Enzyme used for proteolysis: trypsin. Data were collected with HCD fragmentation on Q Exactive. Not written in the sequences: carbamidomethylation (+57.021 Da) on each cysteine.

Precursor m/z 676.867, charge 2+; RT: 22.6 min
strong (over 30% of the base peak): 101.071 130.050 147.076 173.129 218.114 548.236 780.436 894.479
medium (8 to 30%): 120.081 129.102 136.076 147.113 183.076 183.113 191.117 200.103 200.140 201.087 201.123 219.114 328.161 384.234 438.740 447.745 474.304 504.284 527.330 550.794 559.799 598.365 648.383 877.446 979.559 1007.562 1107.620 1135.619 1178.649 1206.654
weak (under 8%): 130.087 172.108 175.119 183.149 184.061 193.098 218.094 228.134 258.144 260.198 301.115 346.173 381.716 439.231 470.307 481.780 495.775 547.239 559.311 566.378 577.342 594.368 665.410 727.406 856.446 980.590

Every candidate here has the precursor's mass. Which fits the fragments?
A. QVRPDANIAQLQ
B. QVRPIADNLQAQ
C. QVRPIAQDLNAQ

B, sequence QVRPIADNLQAQ. Match counts for b and y ions: 6 for A, 14 for B and 8 for C.

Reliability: near certain, 99%
Peak annotations:
- a1+, 101.071
- y1-NH3+, 130.050
- y1+, 147.076
- y2-H2O+, 200.103
- a2+, 200.140
- y2-NH3+, 201.087
- y2+, 218.114
- b2+, 228.134
- int(ADN), 301.115
- y3-H2O+, 328.161
- y3+, 346.173
- b7-H2O++, 381.716
- b3+, 384.234
- b8-H2O++, 438.740
- b8-NH3++, 439.231
- b8++, 447.745
- b9-NH3++, 495.775
- b9++, 504.284
- b10-H2O++, 559.311
- b10-NH3++, 559.799
- a5+, 566.378
- b5-NH3+, 577.342
- b5+, 594.368
- b6-NH3+, 648.383
- b6+, 665.410
- b7+, 780.436
- b8-NH3+, 877.446
- b8+, 894.479
- b9+, 1007.562
- a10+, 1107.620
- b10+, 1135.619
- b11+, 1206.654